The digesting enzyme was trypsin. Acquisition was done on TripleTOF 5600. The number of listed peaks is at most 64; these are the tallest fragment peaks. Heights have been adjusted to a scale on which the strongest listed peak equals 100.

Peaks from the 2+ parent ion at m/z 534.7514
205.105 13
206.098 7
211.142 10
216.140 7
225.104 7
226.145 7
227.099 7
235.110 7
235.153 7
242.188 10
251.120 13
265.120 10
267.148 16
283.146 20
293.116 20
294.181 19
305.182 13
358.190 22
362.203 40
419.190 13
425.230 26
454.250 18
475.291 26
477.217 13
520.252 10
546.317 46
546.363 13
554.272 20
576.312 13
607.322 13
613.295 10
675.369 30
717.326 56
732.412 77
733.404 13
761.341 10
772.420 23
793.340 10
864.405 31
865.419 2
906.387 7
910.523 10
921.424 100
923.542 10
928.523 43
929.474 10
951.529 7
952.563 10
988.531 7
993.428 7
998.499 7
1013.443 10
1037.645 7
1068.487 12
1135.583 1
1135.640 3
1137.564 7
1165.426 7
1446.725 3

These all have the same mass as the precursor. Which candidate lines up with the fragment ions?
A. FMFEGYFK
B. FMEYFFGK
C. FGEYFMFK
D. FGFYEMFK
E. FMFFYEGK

Answer: D
A count of matched b and y ions gives 2 for A, 1 for B, 4 for C, 6 for D and 1 for E.

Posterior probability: 0.90
Fragment annotation:
mz,ion
294.181,y2 +FK
425.230,y3 +M
554.272,y4 +E
717.326,y5 +Y
864.405,y6 +F
921.424,y7 +G